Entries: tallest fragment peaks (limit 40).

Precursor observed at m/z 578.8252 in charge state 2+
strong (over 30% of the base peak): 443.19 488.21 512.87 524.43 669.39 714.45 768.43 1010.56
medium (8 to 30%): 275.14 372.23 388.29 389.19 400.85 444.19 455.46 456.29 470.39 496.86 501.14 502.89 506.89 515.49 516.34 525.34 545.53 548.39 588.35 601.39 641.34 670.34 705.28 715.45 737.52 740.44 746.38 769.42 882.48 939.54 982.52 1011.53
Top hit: GRNDLIVNGAK, probability 0.99
Modified residues: none; Elemental formula: C48H85N17O16; Calculated monoisotopic mass: 1155.6360 Da; Share of listed intensity explained: 52%; Backbone bonds with an ion: 7 of 10; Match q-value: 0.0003; From protein: lipoate--protein ligase (FEF30_01705, A0ABD4SXF0); Position in protein: 121-131; Order not fixed by the main ion series: G1-D4
Fragment ions: y(3) = 275.14 | y(4) = 389.19 | y(5) = 488.21 | y(6) = 601.39 | y(7) = 714.45 | b(4) = 443.19 | b(6) = 669.39 | b(7) = 768.43 | b(8) = 882.48 | b(9) = 939.54 | b(10) = 1010.56 | y(4)-NH3 = 372.23 | a(6) = 641.34 | a(7) = 740.44 | a(10) = 982.52 | b(4) isotope = 444.19 | b(6) isotope = 670.34 | y(7) isotope = 715.45 | b(7) isotope = 769.42 | b(10) isotope = 1011.53

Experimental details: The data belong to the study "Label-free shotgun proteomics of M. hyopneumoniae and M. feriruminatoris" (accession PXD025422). Species in the dataset: Mesomycoplasma hyopneumoniae 232 and Mycoplasma feriruminatoris. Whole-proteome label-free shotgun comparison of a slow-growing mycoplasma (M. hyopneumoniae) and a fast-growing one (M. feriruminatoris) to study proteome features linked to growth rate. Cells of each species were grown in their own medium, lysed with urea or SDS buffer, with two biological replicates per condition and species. Sample details: strain: 232; material: cells; medium: Hayflick medium without glucose with 0.5% sodium pyruvate; time: 48 h growth. enzyme=trypsin. Spectra from LTQ Orbitrap Velos, fragmentation method CID. MS2 resolution: low (0.5 m/z tolerance).